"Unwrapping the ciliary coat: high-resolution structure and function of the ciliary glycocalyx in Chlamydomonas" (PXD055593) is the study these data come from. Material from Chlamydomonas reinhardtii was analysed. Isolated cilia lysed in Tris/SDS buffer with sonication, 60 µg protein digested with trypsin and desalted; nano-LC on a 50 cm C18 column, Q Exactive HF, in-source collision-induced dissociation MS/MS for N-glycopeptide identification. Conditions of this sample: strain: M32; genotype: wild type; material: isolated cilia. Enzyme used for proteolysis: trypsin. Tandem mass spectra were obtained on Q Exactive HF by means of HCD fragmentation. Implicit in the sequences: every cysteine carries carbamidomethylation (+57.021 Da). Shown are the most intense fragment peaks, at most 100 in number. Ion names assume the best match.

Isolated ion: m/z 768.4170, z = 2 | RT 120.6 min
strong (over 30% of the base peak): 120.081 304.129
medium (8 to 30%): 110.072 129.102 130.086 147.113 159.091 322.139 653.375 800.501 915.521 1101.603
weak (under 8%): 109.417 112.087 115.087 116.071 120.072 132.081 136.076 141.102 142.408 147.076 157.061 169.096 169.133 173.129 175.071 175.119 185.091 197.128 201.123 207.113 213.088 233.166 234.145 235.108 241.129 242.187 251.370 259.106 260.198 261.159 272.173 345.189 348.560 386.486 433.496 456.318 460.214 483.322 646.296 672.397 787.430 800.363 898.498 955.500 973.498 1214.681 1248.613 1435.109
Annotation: 147.113 is y(1) +K, 260.198 is y(2) +L, 456.318 is y(4) +PV, 800.501 is y(7) +STR, 915.521 is y(8) +D, 1101.603 is y(9) +W, 1214.681 is y(10) +L, 175.071 is b(2) +SS, 322.139 is b(3) +F, 129.102 is y(1)-18, 130.086 is y(1)-17, 242.187 is y(2)-18, 898.498 is y(8)-17, 157.061 is b(2)-18, 304.129 is b(3)-18, 147.076 is a(2), 169.133 is internal PV-28, 197.128 is internal PV, 207.113 is internal SF-28, 233.166 is internal FL-28, 235.108 is internal SF, 261.159 is internal FL, 345.189 is internal STR, 460.214 is internal DSTR, 112.087 is R-17 immonium, 120.081 is F immonium, 159.091 is W immonium
Possible identities:
1. SSFLWDSTRPVLK (high, 99%)
Modifications: none; Share of listed intensity explained: 73%; Taxon: Chlamydomonas reinhardtii; Stretches of unproven order: S7-R9, P10-V11